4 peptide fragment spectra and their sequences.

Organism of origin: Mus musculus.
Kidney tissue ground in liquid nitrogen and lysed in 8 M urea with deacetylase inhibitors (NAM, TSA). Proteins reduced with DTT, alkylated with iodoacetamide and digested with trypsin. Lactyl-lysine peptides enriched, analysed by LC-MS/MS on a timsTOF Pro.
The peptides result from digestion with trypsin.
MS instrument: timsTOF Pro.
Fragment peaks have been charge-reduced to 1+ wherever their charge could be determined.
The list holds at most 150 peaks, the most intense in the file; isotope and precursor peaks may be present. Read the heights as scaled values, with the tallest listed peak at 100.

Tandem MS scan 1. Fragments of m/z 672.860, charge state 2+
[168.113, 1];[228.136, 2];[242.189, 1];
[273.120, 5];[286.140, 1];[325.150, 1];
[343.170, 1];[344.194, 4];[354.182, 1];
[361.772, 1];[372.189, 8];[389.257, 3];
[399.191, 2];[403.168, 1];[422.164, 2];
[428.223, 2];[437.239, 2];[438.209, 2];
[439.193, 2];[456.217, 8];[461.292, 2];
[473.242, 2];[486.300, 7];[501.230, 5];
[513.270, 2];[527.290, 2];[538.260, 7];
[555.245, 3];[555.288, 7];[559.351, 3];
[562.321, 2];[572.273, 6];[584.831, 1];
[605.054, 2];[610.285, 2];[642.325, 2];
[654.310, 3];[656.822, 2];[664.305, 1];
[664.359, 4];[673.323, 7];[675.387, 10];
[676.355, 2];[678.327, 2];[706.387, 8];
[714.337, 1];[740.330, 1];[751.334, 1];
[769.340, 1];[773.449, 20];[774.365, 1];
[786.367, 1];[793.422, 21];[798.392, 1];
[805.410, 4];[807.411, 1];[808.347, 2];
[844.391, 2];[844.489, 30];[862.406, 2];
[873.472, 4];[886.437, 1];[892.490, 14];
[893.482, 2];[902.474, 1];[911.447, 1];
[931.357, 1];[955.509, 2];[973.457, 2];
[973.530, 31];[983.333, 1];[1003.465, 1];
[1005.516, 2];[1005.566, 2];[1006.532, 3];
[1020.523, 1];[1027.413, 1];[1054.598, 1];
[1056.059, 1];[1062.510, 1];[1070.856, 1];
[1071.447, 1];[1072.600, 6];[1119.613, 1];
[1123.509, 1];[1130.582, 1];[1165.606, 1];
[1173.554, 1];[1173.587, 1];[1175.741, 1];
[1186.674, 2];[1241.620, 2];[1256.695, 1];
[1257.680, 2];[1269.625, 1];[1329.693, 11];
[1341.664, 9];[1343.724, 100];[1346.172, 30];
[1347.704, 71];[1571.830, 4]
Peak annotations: 389.257 [y2] | 559.351 [y4] | 773.449 [y6] | 844.489 [y7] | 973.530 [y8] | 1072.600 [y9] | 1257.680 [y11] | 273.120 [b3] | 372.189 [b4] | 501.230 [b5] | 572.273 [b6] | 786.367 [b8] | 955.509 [y8-H2O] | 1054.598 [y9-H2O] | 354.182 [b4-H2O] | 555.245 [b6-NH3] | 654.310 [b7-NH3] | 769.340 [b8-NH3] | 344.194 [a4] | 286.140 [internal-AVD]
Leading candidate: SANVEAVDVAK[hydroxyisobutyryl]R (0.90)
Monoisotopic mass: 1343.7045 Da; Matched intensity: 25%; Precursor neutral mass: 1343.705 Da

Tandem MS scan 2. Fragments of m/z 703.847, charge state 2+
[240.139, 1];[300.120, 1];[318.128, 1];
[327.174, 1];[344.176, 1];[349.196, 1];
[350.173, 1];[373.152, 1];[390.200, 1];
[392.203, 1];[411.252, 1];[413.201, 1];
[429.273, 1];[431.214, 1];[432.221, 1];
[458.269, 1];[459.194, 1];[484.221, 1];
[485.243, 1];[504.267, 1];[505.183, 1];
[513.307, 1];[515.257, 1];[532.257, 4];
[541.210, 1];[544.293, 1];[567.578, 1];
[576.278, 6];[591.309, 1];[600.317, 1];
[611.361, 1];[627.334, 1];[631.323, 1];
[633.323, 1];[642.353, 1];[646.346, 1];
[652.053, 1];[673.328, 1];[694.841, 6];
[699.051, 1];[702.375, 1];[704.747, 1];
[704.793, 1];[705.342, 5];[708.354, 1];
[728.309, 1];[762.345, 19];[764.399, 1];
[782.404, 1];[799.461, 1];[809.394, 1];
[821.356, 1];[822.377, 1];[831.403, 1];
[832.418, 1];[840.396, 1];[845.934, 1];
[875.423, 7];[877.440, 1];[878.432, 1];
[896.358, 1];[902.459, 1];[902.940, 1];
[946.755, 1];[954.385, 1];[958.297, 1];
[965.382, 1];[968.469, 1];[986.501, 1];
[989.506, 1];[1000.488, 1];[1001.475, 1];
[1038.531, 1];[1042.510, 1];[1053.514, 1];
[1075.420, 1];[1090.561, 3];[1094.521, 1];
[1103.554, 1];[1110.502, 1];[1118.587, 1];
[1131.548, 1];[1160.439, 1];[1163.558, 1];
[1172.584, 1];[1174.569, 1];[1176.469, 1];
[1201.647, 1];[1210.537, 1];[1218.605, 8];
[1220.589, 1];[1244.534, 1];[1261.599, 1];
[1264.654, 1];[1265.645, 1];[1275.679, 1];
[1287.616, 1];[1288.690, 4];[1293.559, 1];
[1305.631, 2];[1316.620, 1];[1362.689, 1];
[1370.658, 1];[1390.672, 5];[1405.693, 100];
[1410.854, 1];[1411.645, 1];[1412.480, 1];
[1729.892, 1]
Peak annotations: 390.200 [y3] | 576.278 [y4] | 762.345 [y6] | 875.423 [y7] | 1218.605 [y9] | 1305.631 [y10] | 318.128 [b3] | 532.257 [b4] | 831.403 [b7] | 1131.548 [b9] | 1287.616 [y10-H2O] | 300.120 [b3-H2O] | 627.334 [b5-H2O] | 504.267 [a4] | 694.841 [parent-H2O++] | 373.152 [internal-GEW] | 413.201 [internal-SEK[hydroxyisobutyryl]-H2O] | 431.214 [internal-SEK[hydroxyisobutyryl]]
Leading candidate: TSEK[hydroxyisobutyryl]LGEWNEK (0.90)
Monoisotopic mass: 1405.6725 Da; Matched intensity: 26%; Precursor neutral mass: 1405.679 Da

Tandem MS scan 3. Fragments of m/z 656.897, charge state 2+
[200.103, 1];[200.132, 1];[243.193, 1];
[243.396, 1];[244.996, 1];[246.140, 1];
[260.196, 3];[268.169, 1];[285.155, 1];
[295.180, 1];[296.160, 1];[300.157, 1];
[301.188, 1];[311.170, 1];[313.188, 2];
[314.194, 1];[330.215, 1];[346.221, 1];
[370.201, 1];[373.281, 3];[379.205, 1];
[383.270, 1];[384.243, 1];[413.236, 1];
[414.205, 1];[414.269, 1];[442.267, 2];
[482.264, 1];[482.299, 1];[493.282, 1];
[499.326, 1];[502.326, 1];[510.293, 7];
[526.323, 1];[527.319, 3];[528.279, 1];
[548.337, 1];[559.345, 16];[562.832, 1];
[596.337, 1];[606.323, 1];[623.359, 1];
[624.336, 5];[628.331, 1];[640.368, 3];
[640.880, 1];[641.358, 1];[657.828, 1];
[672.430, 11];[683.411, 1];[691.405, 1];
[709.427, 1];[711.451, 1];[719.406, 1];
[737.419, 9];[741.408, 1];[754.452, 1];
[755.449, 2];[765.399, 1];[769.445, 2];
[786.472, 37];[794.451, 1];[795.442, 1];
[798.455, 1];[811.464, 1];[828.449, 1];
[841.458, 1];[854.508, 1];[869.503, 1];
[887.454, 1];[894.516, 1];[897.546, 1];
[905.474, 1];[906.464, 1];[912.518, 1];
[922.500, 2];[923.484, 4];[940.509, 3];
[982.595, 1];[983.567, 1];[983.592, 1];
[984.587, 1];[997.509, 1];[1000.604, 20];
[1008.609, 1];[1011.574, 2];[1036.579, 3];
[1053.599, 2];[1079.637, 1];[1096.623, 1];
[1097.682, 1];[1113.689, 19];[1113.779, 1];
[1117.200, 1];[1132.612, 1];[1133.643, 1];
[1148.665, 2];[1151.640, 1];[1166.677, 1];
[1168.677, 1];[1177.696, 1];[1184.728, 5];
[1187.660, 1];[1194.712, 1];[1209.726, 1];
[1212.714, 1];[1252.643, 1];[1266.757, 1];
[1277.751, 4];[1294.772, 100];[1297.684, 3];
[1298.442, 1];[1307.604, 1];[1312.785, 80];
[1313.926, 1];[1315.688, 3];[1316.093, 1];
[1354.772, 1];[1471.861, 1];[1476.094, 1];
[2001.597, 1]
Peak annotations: 260.196 [y2] | 373.281 [y3] | 502.326 [y4] | 559.345 [y5] | 672.430 [y6] | 786.472 [y7] | 1000.604 [y8] | 1113.689 [y9] | 1184.728 [y10] | 200.103 [b2] | 313.188 [b3] | 527.319 [b4] | 641.358 [b5] | 754.452 [b6] | 811.464 [b7] | 940.509 [b8] | 1053.599 [b9] | 1166.677 [b10] | 769.445 [y7-NH3] | 982.595 [y8-H2O] | 548.337 [y9-H2O++] | 295.180 [b3-H2O] | 296.160 [b3-NH3] | 510.293 [b4-NH3] | 624.336 [b5-NH3] | 737.419 [b6-NH3] | 922.500 [b8-H2O] | 923.484 [b8-NH3] | 1148.665 [b10-H2O] | 499.326 [a4] | 912.518 [a8] | 1312.785 [parent] | 285.155 [internal-NLG] | 300.157 [internal-LGE] | 442.267 [internal-LK[hydroxyisobutyryl]N] | 314.194 [b3 iso1] | 983.592 [y8-H2O iso1]
Leading candidate: QALK[hydroxyisobutyryl]NLGEILK (0.90)
Monoisotopic mass: 1311.7762 Da; Matched intensity: 62%; Precursor neutral mass: 1311.779 Da

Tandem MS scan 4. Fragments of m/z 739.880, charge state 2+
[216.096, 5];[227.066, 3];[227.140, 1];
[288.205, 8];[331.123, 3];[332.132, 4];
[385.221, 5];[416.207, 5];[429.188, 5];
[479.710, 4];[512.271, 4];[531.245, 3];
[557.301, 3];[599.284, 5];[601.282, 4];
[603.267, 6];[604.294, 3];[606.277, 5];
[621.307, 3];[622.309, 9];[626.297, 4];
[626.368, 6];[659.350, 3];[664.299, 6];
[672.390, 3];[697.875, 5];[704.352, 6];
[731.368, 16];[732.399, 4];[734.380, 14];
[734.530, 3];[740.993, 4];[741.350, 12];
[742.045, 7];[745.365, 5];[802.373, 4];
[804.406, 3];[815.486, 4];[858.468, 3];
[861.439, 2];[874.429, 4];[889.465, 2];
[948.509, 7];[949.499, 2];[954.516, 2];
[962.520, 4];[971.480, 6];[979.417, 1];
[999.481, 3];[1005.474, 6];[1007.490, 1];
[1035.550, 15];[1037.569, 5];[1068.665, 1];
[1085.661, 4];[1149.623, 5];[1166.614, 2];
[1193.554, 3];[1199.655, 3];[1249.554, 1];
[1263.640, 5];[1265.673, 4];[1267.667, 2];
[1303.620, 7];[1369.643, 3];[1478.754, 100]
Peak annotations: 288.205 [y2] | 621.307 [y5] | 734.380 [y6] | 948.509 [y7] | 1035.550 [y8] | 1263.640 [y10] | 216.096 [b2] | 331.123 [b3] | 531.245 [b5] | 745.365 [b6] | 858.468 [b7] | 1005.474 [b8] | 385.221 [y3-H2O] | 557.301 [y5-CH4SO] | 1199.655 [y10-CH4SO] | 731.368 [parent-NH3++]
Leading candidate: SQDLSK[hydroxyisobutyryl]IM[Oxidation]ADIR (0.90)
Monoisotopic mass: 1477.7446 Da; Matched intensity: 26%; Precursor neutral mass: 1477.745 Da